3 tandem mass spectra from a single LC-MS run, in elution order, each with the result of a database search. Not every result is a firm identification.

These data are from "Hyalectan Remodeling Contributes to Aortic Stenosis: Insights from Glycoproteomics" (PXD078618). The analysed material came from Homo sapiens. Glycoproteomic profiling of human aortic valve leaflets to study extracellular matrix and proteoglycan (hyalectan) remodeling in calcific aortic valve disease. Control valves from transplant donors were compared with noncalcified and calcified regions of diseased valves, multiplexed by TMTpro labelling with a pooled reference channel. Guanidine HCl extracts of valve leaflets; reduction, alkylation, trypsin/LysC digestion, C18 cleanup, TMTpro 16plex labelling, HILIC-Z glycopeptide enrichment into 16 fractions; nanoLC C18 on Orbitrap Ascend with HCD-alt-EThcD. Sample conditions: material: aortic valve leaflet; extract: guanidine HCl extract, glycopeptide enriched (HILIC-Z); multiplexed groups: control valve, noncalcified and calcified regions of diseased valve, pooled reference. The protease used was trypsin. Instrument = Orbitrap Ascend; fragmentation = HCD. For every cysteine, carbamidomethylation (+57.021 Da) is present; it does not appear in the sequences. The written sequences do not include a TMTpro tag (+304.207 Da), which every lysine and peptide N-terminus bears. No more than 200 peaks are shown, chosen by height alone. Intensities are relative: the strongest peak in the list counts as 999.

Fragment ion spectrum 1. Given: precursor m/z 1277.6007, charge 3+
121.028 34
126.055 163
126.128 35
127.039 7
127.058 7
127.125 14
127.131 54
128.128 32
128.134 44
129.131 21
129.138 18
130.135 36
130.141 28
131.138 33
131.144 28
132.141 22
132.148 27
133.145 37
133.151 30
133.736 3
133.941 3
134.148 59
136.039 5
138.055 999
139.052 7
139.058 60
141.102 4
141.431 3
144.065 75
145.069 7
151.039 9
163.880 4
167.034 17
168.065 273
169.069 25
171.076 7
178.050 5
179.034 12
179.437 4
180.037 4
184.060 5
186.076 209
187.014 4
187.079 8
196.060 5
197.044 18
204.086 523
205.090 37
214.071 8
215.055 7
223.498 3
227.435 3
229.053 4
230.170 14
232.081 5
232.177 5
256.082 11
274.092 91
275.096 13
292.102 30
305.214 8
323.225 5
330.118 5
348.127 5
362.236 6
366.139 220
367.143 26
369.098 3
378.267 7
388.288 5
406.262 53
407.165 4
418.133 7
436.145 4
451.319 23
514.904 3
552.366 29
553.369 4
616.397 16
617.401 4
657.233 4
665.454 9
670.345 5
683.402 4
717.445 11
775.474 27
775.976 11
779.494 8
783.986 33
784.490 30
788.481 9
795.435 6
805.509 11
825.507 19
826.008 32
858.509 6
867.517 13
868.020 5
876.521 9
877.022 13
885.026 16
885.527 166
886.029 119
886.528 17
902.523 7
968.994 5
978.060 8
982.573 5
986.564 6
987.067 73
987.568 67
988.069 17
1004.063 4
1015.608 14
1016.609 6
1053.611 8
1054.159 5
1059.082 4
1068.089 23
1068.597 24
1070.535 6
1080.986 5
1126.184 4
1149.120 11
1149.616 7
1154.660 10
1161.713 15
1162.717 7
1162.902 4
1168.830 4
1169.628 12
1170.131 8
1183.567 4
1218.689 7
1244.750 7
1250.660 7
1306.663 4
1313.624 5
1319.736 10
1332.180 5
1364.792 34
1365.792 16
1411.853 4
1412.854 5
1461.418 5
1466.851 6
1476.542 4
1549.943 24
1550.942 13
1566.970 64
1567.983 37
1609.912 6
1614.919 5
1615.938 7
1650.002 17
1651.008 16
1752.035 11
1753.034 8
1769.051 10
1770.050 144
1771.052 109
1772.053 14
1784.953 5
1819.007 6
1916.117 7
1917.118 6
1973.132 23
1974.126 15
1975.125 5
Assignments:
* 451.319 = y1 +K
* 552.366 = y2 +T
* 1161.713 = y8
* 406.262 = b1 +T
* 616.397 = b3 +PL
* 717.445 = b4 +T
* 1015.608 = b7 +ANI
* 138.055 = HexNAc fragment oxonium
* 144.065 = HexNAc fragment oxonium
* 168.065 = HexNAc-2H2O oxonium
* 186.076 = HexNAc-H2O oxonium
* 204.086 = HexNAc oxonium
* 366.139 = HexHexNAc oxonium
* 783.986 = Y0^2
* 885.527 = Y1^2
* 987.067 = Y2^2
* 1068.089 = Y3^2
* 1149.120 = Y4^2
* 1566.970 = Y0
* 1770.050 = Y1
* 1973.132 = Y2
* 305.214 = tag ion
* 126.128 = reporter ion
* 127.125 = reporter ion
* 127.131 = reporter ion
* 128.128 = reporter ion
* 128.134 = reporter ion
* 129.131 = reporter ion
* 129.138 = reporter ion
* 130.135 = reporter ion
* 130.141 = reporter ion
* 131.138 = reporter ion
* 131.144 = reporter ion
* 132.141 = reporter ion
* 132.148 = reporter ion
* 133.145 = reporter ion
* 133.151 = reporter ion
* 134.148 = reporter ion
* 139.058 = HexNAc fragment oxonium+i
* 145.069 = HexNAc fragment oxonium+i
* 169.069 = HexNAc-2H2O oxonium+i
* 187.079 = HexNAc-H2O oxonium+i
* 205.090 = HexNAc oxonium+i
* 367.143 = HexHexNAc oxonium+i
* 553.369 = y2+i
* 617.401 = b3+i
* 784.490 = Y0^2+i
* 886.029 = Y1^2+i
* 886.528 = Y1^2+2i
* 987.568 = Y2^2+i
* 988.069 = Y2^2+2i
* 1016.609 = b7+i
* 1068.597 = Y3^2+i
* 1149.616 = Y4^2+i
* 1162.717 = y8+i
* 1567.983 = Y0+i
* 1771.052 = Y1+i
* 1772.053 = Y1+2i
* 1974.126 = Y2+i
* 1975.125 = Y2+2i
Interpretation: TPLTANITK, glycosylated (about 2264 Da of glycan, composition uncertain)
P(correct): 90%
Alternative assignments: nothing close

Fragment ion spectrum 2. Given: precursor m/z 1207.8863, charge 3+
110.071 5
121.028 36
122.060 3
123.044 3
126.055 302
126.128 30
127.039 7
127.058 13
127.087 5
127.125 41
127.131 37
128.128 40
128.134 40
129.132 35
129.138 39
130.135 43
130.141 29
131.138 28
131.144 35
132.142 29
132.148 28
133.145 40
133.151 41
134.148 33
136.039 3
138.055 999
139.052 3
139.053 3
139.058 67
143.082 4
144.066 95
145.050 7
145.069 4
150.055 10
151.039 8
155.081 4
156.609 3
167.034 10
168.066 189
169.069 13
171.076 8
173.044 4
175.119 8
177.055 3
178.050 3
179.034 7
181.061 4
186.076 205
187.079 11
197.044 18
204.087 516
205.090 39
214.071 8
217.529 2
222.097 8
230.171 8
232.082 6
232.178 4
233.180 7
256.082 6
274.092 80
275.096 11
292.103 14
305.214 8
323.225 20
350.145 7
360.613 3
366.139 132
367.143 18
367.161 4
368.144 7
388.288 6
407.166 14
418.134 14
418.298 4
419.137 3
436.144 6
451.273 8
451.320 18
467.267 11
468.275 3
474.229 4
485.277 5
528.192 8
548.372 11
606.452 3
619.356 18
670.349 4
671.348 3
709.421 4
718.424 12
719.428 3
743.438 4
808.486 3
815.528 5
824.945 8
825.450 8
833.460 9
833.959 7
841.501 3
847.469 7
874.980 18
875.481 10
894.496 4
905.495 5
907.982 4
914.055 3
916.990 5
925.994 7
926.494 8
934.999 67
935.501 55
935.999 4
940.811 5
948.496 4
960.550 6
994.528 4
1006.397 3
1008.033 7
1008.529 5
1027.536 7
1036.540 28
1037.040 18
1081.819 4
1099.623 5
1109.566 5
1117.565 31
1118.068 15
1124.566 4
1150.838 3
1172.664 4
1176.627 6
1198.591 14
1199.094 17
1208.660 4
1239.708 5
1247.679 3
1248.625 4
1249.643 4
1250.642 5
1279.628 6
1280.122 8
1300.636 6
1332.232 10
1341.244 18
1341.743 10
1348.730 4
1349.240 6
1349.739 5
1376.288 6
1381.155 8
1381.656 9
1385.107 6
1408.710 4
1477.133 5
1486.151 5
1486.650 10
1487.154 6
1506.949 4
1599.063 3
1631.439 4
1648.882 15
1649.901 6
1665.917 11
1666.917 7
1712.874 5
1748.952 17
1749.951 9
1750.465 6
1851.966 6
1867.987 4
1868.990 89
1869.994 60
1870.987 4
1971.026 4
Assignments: nothing assigned
Interpretation: unidentified

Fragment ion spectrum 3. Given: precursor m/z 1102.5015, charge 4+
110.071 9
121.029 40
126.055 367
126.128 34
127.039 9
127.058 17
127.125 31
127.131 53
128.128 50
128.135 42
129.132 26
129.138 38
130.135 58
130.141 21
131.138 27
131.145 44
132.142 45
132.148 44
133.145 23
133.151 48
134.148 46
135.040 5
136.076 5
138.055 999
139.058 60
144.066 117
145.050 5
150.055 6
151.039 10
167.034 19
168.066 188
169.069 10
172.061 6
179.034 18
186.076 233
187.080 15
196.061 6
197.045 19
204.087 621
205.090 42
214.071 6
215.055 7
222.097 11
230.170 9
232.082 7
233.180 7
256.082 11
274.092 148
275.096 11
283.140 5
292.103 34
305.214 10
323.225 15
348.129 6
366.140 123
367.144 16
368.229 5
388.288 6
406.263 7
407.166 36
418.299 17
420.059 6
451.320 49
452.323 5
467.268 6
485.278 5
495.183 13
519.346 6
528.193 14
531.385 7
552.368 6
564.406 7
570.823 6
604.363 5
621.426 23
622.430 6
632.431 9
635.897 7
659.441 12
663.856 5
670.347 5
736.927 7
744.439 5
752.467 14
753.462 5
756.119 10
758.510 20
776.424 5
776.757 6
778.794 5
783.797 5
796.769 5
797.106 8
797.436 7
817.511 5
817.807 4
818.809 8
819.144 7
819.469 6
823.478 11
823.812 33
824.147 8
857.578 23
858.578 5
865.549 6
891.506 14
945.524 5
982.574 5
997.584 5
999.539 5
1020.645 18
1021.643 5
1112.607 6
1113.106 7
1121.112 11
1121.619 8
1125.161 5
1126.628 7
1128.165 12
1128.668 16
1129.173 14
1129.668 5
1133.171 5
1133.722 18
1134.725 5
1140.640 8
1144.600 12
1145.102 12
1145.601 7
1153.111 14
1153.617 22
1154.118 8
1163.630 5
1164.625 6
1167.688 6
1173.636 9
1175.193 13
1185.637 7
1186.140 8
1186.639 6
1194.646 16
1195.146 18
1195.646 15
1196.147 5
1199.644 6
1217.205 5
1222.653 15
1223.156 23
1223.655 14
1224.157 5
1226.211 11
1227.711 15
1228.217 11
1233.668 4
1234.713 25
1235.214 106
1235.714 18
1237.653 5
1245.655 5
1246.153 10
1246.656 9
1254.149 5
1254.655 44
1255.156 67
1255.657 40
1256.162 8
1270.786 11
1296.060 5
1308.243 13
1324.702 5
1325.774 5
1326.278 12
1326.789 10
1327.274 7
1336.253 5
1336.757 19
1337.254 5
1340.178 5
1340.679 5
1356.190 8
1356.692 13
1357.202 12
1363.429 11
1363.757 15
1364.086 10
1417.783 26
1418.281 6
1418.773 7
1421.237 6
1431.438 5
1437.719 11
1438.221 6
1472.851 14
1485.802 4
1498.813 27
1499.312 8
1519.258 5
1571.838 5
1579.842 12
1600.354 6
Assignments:
* 451.320 = y1 +K
* 621.426 = y3 +GI
* 752.467 = y4 +M
* 138.055 = HexNAc fragment oxonium
* 144.066 = HexNAc fragment oxonium
* 168.066 = HexNAc-2H2O oxonium
* 186.076 = HexNAc-H2O oxonium
* 204.087 = HexNAc oxonium
* 366.140 = HexHexNAc oxonium
* 528.193 = Hex2HexNAc oxonium
* 1153.111 = Y0^2
* 1254.655 = Y1^2
* 305.214 = tag ion
* 126.128 = reporter ion
* 127.125 = reporter ion
* 127.131 = reporter ion
* 128.128 = reporter ion
* 128.135 = reporter ion
* 129.132 = reporter ion
* 129.138 = reporter ion
* 130.135 = reporter ion
* 130.141 = reporter ion
* 131.138 = reporter ion
* 131.145 = reporter ion
* 132.142 = reporter ion
* 132.148 = reporter ion
* 133.145 = reporter ion
* 133.151 = reporter ion
* 134.148 = reporter ion
* 139.058 = HexNAc fragment oxonium+i
* 169.069 = HexNAc-2H2O oxonium+i
* 187.080 = HexNAc-H2O oxonium+i
* 205.090 = HexNAc oxonium+i
* 367.144 = HexHexNAc oxonium+i
* 452.323 = y1+i
* 622.430 = y3+i
* 1153.617 = Y0^2+i
* 1154.118 = Y0^2+2i
* 1255.156 = Y1^2+i
* 1255.657 = Y1^2+2i
* 1256.162 = Y1^2+3i
Interpretation: TLLNASCDNM[+15.9949]LMGIK carrying about 2102 Da of N-glycan of unsettled composition
P(correct): 90%
Alternative assignments: nothing close